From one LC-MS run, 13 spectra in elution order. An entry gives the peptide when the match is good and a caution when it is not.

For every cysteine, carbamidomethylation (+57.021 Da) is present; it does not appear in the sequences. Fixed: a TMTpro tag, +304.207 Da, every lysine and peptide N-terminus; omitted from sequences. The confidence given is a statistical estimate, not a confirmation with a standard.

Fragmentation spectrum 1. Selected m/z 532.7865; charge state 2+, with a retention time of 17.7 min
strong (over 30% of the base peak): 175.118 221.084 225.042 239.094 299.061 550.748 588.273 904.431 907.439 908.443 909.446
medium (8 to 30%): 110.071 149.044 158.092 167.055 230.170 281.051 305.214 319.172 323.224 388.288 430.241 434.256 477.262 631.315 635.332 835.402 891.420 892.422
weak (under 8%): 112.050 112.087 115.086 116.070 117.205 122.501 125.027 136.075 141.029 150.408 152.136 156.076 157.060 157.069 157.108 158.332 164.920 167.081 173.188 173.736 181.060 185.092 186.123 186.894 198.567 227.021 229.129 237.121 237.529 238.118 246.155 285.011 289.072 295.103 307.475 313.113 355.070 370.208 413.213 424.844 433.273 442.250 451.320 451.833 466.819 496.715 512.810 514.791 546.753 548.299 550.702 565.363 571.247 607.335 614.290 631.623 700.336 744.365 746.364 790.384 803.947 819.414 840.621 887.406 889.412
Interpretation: ENSPSAR
Estimated probability: 0.90
Alternatives: none close
Backbone bonds with an ion: 5 of 6; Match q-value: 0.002
Fragment annotation: 112.09 Imm-R-NH3 | 157.11 y1-H2O | 158.09 y1-NH3 | 175.12 y1 | 229.13 y2-NH3 | 246.16 y2 | 305.21 whole tag | 413.21 y4-NH3 | 430.24 y4 | 434.26 b1 | 548.30 b2 | 607.34 a3 | 614.29 y6-NH3 | 631.32 y6 | 635.33 b3 | 819.41 b5

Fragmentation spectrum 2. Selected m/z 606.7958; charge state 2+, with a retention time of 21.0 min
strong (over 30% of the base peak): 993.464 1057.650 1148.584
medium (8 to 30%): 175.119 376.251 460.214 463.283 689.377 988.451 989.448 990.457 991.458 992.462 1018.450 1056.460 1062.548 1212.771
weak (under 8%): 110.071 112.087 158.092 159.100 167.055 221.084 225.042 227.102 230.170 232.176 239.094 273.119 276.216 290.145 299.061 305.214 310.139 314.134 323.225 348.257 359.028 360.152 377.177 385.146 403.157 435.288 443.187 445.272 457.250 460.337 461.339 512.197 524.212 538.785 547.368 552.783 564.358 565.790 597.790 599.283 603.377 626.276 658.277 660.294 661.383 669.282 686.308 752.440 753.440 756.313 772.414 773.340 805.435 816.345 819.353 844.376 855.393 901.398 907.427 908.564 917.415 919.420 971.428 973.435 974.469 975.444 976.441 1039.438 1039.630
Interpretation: ASPEM(+15.99)SDR
Estimated probability: 0.90
Alternatives: none close
Backbone bonds with an ion: 6 of 7; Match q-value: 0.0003
Fragment annotation: 112.09 Imm-R-NH3 | 158.09 y1-NH3 | 175.12 y1 | 273.12 y2-NH3 | 290.15 y2 | 305.21 whole tag | 348.26 a1 | 360.15 y3-NH3 | 376.25 b1 | 377.18 y3 | 435.29 a2 | 445.27 b2-H2O | 460.21 y4-CH4SO | 463.28 b2 | 524.21 y4 | 597.79 precursor-H2O(2+) | 661.38 a4 | 686.31 y6-CH4SO | 689.38 b4 | 772.41 b5-CH4SO | 773.34 y7-CH4SO | 974.47 b7-CH4SO

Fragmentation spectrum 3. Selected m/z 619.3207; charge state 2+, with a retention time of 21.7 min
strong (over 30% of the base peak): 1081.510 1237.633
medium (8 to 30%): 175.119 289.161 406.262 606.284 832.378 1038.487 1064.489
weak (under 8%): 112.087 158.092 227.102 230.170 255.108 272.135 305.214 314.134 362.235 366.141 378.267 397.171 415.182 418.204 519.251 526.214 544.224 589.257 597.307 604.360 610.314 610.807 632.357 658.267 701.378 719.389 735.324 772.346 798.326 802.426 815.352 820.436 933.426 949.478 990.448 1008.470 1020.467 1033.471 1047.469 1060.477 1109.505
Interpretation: TPESTENR
Estimated probability: 0.99
Alternatives: none close
Backbone bonds with an ion: 7 of 7; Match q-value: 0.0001
Fragment annotation: 112.09 Imm-R-NH3 | 158.09 y1-NH3 | 175.12 y1 | 272.14 y2-NH3 | 289.16 y2 | 305.21 whole tag | 314.13 int. PES | 378.27 a1 | 406.26 b1 | 415.18 int. PEST | 418.20 y3 | 519.25 y4 | 544.22 int. PESTE | 589.26 y5-NH3 | 604.36 a3 | 606.28 y5 | 610.31 precursor-H2O(2+) | 610.81 precursor-NH3(2+) | 632.36 b3 | 658.27 int. PESTEN | 701.38 b4-H2O | 719.39 b4 | 735.32 y6 | 802.43 b5-H2O | 815.35 y7-NH3 | 820.44 b5 | 832.38 y7 | 949.48 b6 | 1237.63 precursor

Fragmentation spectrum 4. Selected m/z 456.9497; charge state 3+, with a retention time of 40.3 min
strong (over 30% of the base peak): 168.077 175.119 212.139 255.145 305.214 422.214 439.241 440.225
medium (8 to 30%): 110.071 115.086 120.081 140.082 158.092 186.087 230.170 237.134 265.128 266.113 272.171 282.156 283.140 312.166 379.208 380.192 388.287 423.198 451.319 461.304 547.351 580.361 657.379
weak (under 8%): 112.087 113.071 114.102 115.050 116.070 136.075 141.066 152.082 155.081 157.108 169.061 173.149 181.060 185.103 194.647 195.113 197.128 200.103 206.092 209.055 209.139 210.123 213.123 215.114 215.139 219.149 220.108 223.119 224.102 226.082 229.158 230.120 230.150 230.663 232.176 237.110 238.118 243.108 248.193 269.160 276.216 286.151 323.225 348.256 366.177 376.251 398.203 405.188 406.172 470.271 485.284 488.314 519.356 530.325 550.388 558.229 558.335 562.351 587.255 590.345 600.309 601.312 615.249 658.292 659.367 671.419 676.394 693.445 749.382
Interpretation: LGSNIEK
Estimated probability: 0.75
Alternatives: IGSNLEK, 0.10; anything else, 0.15
Fragment annotation for the leading candidate: 305.21 whole tag | 451.32 y1 | 562.35 b3 | 580.36 y2 | 659.37 b4-NH3 | 676.39 b4 | 693.45 y3

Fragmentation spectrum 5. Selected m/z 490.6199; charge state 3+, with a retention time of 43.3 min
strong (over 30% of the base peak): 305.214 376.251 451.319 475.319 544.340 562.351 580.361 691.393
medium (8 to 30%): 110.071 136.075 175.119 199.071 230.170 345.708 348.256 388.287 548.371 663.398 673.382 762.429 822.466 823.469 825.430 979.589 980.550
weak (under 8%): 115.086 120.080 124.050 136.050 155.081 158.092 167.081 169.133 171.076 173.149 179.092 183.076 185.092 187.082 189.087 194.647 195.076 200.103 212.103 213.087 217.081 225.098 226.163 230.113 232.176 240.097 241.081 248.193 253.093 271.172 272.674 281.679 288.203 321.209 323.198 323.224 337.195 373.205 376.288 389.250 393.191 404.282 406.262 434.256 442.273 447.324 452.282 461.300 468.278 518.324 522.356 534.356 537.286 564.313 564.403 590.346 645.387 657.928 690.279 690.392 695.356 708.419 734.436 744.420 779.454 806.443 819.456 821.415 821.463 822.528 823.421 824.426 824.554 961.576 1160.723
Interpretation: AVSEAQEK
Estimated probability: 0.99
Alternatives: none close
Backbone bonds with an ion: 7 of 7; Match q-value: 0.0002
Fragment annotation: 189.09 int. SE-CO | 199.07 int. SE-H2O | 200.10 int. AQ | 217.08 int. SE | 226.16 y1(2+) | 281.68 y2-H2O(2+) | 305.21 whole tag | 345.71 y3-H2O(2+) | 348.26 a1 | 376.25 b1 | 447.32 a2 | 451.32 y1 | 475.32 b2 | 534.36 a3 | 544.34 b3-H2O | 562.35 b3 | 580.36 y2 | 663.40 a4 | 673.38 b4-H2O | 691.39 b4 | 708.42 y3 | 734.44 a5 | 744.42 b5-H2O | 762.43 b5 | 779.45 y4

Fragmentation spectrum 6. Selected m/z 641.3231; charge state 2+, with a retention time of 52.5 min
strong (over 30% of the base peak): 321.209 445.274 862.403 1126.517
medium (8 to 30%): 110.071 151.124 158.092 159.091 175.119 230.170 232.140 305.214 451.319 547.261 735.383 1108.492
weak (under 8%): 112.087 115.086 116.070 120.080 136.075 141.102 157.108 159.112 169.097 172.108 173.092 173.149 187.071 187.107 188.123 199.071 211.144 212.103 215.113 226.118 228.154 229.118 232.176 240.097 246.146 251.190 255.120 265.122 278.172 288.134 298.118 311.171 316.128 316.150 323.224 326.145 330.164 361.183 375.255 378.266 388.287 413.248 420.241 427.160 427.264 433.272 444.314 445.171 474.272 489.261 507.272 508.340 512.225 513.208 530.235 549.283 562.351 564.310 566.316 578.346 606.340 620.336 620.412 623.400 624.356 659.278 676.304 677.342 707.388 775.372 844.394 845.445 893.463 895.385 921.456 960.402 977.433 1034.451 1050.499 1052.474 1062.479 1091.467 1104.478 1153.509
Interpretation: DSVEWEGR
Estimated probability: 0.99
Alternatives: none close
Backbone bonds with an ion: 7 of 7; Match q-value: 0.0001
Fragment annotation: 112.09 Imm-R-NH3 | 157.11 y1-H2O | 158.09 y1-NH3 | 159.09 Imm-W | 175.12 y1 | 215.11 y2-NH3 | 232.14 y2 | 305.21 whole tag | 316.15 int. SVE | 361.18 y3 | 420.24 b1 | 427.16 int. EWE-H2O | 445.17 int. EWE | 489.26 b2-H2O | 507.27 b2 | 530.24 y4-NH3 | 547.26 y4 | 578.35 a3 | 606.34 b3 | 659.28 y5-NH3 | 676.30 y5 | 707.39 a4 | 735.38 b4 | 775.37 y6 | 844.39 y7-H2O | 862.40 y7 | 893.46 a5 | 921.46 b5 | 1050.50 b6

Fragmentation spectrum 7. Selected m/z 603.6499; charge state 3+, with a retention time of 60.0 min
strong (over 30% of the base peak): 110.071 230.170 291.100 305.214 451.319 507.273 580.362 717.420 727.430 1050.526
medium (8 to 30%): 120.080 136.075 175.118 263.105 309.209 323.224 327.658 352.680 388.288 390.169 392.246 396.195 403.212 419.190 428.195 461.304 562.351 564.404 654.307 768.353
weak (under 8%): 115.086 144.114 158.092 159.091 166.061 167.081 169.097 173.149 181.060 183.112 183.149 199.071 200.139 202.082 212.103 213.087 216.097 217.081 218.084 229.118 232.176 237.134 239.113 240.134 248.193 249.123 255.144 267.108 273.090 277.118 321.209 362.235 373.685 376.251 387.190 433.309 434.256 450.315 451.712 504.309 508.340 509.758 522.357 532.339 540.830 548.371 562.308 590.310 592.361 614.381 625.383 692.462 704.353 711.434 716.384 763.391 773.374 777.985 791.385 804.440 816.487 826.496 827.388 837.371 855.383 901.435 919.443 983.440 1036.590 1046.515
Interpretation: SDM(+15.99)NSQVFEK
Estimated probability: 0.99
Alternatives: none close
Backbone bonds with an ion: 9 of 9; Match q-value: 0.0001
Fragment annotation: 120.08 Imm-F | 305.21 whole tag | 392.25 b1 | 433.31 y1-H2O | 451.32 y1 | 507.27 b2 | 562.35 y2-H2O | 580.36 y2 | 590.31 b3-CH4SO | 654.31 b3 | 704.35 b4-CH4SO | 727.43 y3 | 768.35 b4 | 791.39 b5-CH4SO | 826.50 y4 | 827.39 a5 | 837.37 b5-H2O | 855.38 b5 | 919.44 b6-CH4SO | 983.44 b6

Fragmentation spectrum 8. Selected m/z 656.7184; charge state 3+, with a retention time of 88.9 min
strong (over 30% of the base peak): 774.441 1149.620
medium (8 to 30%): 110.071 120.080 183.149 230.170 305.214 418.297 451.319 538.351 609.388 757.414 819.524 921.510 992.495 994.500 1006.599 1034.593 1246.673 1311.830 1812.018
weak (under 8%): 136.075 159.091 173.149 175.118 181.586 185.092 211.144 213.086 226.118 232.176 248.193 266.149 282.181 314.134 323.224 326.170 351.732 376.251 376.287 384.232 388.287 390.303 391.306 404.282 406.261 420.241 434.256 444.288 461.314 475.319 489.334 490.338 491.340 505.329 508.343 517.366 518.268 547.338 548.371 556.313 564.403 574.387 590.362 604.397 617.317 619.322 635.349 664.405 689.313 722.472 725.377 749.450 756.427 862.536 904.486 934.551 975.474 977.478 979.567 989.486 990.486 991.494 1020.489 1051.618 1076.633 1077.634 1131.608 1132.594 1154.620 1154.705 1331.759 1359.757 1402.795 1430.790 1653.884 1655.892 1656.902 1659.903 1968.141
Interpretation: RPTDFIDPLASK
Estimated probability: 0.99
Alternatives: none close
Backbone bonds with an ion: 9 of 11; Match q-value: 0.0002
Fragment annotation: 120.08 Imm-F | 183.15 int. PL-CO | 185.09 int. DP-CO | 211.14 int. PL | 213.09 int. DP | 282.18 int. PLA | 305.21 whole tag | 314.13 int. PTD | 326.17 int. IDP | 451.32 y1 | 461.31 b1 | 538.35 y2 | 609.39 y3 | 689.31 int. PTDFID | 722.47 y4 | 756.43 b4-H2O | 757.41 b4-NH3 | 774.44 b4 | 819.52 y5 | 904.49 b5-NH3 | 921.51 b5 | 934.55 y6 | 1006.60 a6 | 1034.59 b6 | 1131.61 b7-H2O | 1132.59 b7-NH3 | 1149.62 b7 | 1246.67 b8 | 1331.76 a9 | 1359.76 b9 | 1402.80 a10 | 1430.79 b10 | 1968.14 precursor

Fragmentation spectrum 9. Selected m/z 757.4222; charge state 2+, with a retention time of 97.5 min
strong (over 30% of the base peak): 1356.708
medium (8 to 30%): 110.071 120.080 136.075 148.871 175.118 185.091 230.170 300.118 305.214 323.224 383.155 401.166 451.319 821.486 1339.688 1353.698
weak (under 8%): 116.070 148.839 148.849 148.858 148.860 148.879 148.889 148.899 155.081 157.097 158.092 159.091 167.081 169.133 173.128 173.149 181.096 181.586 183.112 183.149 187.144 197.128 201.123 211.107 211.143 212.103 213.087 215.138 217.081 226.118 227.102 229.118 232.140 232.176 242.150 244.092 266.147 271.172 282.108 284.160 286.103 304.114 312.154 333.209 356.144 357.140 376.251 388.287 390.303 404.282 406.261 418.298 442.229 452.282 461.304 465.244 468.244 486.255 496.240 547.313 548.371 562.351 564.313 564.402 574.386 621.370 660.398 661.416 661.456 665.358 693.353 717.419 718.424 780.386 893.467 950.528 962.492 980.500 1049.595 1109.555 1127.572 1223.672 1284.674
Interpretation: CVESLSFIVR
Estimated probability: 0.99
Alternatives: none close
Backbone bonds with an ion: 8 of 9; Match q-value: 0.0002
Fragment annotation: 120.08 Imm-F | 158.09 y1-NH3 | 175.12 y1 | 305.21 whole tag | 465.24 b1 | 564.31 b2 | 621.37 y5 | 665.36 a3 | 693.35 b3 | 780.39 b4 | 821.49 y7 | 893.47 b5 | 950.53 y8 | 962.49 b6-H2O | 980.50 b6 | 1049.60 y9 | 1109.56 b7-H2O | 1127.57 b7

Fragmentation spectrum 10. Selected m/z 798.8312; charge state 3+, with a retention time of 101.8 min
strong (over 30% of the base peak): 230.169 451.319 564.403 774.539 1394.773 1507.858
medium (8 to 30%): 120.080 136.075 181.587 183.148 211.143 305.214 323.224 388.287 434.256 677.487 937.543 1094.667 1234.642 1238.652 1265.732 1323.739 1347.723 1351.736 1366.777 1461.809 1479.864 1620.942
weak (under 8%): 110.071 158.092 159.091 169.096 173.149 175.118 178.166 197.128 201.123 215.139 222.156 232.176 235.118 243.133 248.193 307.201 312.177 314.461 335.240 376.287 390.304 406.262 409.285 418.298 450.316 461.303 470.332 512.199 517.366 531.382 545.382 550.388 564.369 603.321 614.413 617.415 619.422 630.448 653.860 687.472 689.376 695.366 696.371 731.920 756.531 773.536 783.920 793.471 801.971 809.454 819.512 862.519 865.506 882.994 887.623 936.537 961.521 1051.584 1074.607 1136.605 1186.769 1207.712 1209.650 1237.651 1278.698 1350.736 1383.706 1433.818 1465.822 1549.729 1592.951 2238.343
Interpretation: ELKDNGELLPILK
Estimated probability: 0.99
Alternatives: none close
Backbone bonds with an ion: 10 of 12; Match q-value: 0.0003
Fragment annotation: 183.15 int. LP-CO | 211.14 int. LP | 215.14 int. EL-CO | 243.13 int. EL | 305.21 whole tag | 406.26 a1 | 434.26 b1 | 451.32 y1 | 564.40 y2 | 677.49 y3 | 689.38 b7-NH3(2+) | 756.53 y4-H2O | 774.54 y4 | 801.97 b9-H2O(2+) | 887.62 y5 | 1094.67 b4 | 1186.77 y8 | 1265.73 b6 | 1366.78 a7 | 1394.77 b7 | 1479.86 a8 | 1507.86 b8 | 1592.95 a9 | 1620.94 b9

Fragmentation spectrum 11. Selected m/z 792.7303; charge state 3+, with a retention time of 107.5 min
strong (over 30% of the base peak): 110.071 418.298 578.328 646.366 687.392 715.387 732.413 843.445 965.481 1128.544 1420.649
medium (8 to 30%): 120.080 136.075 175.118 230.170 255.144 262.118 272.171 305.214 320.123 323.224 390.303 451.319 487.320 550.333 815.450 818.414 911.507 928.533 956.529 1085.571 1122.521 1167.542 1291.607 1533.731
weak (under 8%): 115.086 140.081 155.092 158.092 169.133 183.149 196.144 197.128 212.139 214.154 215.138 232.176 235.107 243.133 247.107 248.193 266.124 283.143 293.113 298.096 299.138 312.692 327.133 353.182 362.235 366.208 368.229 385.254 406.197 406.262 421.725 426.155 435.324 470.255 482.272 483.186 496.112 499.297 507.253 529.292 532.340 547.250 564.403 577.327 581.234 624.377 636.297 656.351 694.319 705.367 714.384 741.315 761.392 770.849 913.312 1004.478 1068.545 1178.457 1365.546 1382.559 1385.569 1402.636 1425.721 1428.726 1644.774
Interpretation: ICHQIEYYFGDFNLPR
Estimated probability: 0.99
Alternatives: none close
Backbone bonds with an ion: 15 of 15; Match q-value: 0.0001
Fragment annotation: 110.07 Imm-H | 120.08 Imm-F | 136.08 Imm-Y | 158.09 y1-NH3 | 175.12 y1 | 215.14 int. IE-CO | 243.13 int. IE | 255.14 y2-NH3 | 262.12 int. FN | 266.12 int. HQ | 272.17 y2 | 293.11 int. EY | 298.10 int. CH | 299.14 int. YY-CO | 305.21 whole tag | 320.12 int. FGD | 327.13 int. YY | 368.23 y3-NH3 | 385.25 y3 | 390.30 a1 | 406.20 int. IEY | 418.30 b1 | 426.16 int. CHQ | 470.26 b5-NH3(2+) | 482.27 y4-NH3 | 483.19 int. YFGD | 499.30 y4 | 550.33 a2 | 578.33 b2 | 646.37 y5 | 687.39 a3 | 715.39 b3 | 761.39 y6 | 815.45 a4 | 818.41 y7 | 843.45 b4 | 928.53 a5 | 956.53 b5 | 965.48 y8 | 1068.55 b6-NH3 | 1085.57 b6 | 1128.54 y9 | 1291.61 y10 | 1402.64 y11-H2O | 1420.65 y11 | 1533.73 y12 | 1644.77 y13-NH3

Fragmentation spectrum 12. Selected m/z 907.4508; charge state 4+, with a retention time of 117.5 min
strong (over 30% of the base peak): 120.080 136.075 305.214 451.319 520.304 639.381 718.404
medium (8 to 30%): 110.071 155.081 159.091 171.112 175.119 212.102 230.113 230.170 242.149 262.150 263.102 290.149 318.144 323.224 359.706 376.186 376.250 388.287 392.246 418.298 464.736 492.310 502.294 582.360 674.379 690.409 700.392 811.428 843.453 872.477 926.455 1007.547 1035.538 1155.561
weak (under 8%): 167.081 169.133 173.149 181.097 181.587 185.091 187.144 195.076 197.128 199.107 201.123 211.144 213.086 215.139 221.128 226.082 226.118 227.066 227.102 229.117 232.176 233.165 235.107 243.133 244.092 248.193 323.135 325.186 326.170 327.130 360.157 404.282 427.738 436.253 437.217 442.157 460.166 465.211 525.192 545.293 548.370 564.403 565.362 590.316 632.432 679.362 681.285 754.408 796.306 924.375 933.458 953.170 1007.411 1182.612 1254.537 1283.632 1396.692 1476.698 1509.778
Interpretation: SQPTPGYFTDDQTLDFLLQTQDGDGMK
Estimated probability: 0.99
Alternatives: none close
Backbone bonds with an ion: 15 of 26; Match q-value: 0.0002
Fragment annotation: 120.08 Imm-F | 136.08 Imm-Y | 155.08 int. PG | 171.11 int. PT-CO | 181.10 int. PT-H2O | 187.14 int. TL-CO | 197.13 int. TL-H2O | 199.11 int. PT | 201.12 int. LD-CO | 212.10 int. QT-H2O | 215.14 int. TL | 226.12 int. QP | 229.12 int. LD | 230.11 int. QT | 235.11 int. DF-CO | 242.15 int. LQ | 244.09 int. DQ | 263.10 int. DF | 305.21 whole tag | 318.14 int. PGY | 376.19 int. LDF | 392.25 b1 | 451.32 y1 | 460.17 int. TDDQ | 465.21 int. PGYF | 492.31 a2 | 502.29 b2-H2O | 520.30 b2 | 582.36 y2 | 639.38 y3 | 681.29 int. PGYFTD | 690.41 a4 | 700.39 b4-H2O | 718.40 b4 | 754.41 y4 | 811.43 y5 | 872.48 b6 | 926.46 y6 | 1007.55 a7 | 1035.54 b7 | 1155.56 y8 | 1182.61 b8 | 1396.69 y10 | 1509.78 y11

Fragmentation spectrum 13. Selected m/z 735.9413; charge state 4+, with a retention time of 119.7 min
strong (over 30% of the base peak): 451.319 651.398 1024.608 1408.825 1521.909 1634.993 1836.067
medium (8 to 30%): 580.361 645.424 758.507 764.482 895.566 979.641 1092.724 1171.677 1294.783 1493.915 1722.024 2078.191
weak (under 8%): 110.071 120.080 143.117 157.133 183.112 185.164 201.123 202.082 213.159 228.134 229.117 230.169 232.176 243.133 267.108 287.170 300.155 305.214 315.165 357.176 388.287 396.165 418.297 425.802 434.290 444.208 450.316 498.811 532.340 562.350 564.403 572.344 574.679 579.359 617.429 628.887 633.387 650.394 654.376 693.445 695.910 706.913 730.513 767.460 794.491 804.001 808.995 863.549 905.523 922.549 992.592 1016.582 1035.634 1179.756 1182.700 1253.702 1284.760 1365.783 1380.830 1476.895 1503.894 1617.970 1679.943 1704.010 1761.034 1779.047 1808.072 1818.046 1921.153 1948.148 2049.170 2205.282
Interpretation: KLELSDNIISGGLEVLAEK
Estimated probability: 0.99
Alternatives: none close
Backbone bonds with an ion: 17 of 18; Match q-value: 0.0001
Fragment annotation: 183.11 int. LS-H2O | 185.16 int. VL-CO | 201.12 int. LS | 202.08 int. SGG | 213.16 int. VL | 228.13 int. NI | 229.12 int. EV | 243.13 int. LE | 300.16 int. GLE | 305.21 whole tag | 315.17 int. ISGG | 357.18 int. GGLE | 425.80 b2(2+) | 434.29 y1-NH3 | 451.32 y1 | 562.35 y2-H2O | 580.36 y2 | 633.39 y3-H2O | 651.40 y3 | 695.91 b7-H2O(2+) | 764.48 y4 | 809.00 b9-H2O(2+) | 863.55 y5 | 979.64 b3 | 992.59 y6 | 1092.72 b4 | 1179.76 b5 | 1294.78 b6 | 1380.83 a7 | 1408.83 b7 | 1493.92 a8 | 1503.89 b8-H2O | 1521.91 b8 | 1617.97 b9-NH3 | 1634.99 b9 | 1704.01 b10-H2O | 1722.02 b10 | 1761.03 b11-H2O | 1779.05 b11 | 1808.07 a12 | 1818.05 b12-H2O | 1836.07 b12 | 2078.19 b14

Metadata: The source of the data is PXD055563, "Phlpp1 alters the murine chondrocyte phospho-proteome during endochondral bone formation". Biological source: Mus musculus. Recorded for this sample: material: chondrocytes; extract: total protein (unenriched); fraction: 10. The proteins underwent trypsin digestion. Instrument used: Orbitrap Fusion Lumos.